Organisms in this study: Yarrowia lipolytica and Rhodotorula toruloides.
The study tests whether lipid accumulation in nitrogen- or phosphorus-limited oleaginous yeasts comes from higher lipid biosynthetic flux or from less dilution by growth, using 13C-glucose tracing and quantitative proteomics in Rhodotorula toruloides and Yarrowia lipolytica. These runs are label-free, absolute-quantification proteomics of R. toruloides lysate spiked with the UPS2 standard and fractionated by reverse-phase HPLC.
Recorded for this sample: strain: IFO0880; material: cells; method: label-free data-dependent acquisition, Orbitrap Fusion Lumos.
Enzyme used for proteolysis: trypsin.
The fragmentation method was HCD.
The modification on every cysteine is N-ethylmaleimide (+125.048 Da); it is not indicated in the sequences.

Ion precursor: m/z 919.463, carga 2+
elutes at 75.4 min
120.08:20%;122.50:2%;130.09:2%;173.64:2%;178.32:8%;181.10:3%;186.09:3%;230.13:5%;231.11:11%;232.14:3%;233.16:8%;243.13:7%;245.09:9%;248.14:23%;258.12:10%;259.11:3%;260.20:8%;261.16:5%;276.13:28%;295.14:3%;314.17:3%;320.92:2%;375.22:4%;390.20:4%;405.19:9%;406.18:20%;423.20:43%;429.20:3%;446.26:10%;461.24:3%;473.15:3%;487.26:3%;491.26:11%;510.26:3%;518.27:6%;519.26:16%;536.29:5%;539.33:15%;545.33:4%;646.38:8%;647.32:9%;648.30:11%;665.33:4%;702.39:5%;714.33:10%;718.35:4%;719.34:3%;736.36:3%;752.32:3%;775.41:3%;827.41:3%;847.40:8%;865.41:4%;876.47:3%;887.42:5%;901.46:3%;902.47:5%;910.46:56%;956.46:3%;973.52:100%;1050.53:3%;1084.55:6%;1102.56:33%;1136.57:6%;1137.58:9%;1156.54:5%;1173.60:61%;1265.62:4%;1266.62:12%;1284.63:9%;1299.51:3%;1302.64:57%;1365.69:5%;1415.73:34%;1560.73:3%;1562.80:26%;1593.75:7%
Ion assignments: y2 +LK 260.20; y3 +D 375.22; y4 +A 446.26; y5 +V 545.33; y6 +T 646.38; y7 +E 775.41; y8 +T 876.47; y9 +P 973.52; y9^2 487.26; y10 +E 1102.56; y11 +A 1173.60; y12 +E 1302.64; y13 +I 1415.73; y14 +F 1562.80; b2 +QF 276.13; b3 +F 423.20; b4 +I 536.29; b5 +E 665.33; b6 +A 736.36; b7 +E 865.41; y1-NH3 130.09; y10-H2O 1084.55; y12-H2O 1284.63; b2-H2O 258.12; b2-NH3 259.11; b3-H2O 405.19; b3-NH3 406.18; b4-H2O 518.27; b4-NH3 519.26; b5-H2O 647.32; b5-NH3 648.30; b6-H2O 718.35; b6-NH3 719.34; b7-H2O 847.40; b14-H2O 1560.73; a2 248.14; parent-H2O^2 910.46; FI-CO internal 233.16; IE internal 243.13; FI internal 261.16; FF internal 295.14; IEA internal 314.17; FIE internal 390.20; PTET internal 429.20; FIEA internal 461.24; Imm-F 120.08
Likeliest peptide: QFFIEAEPTETVADLK 99%
Bond coverage: 13 of 15
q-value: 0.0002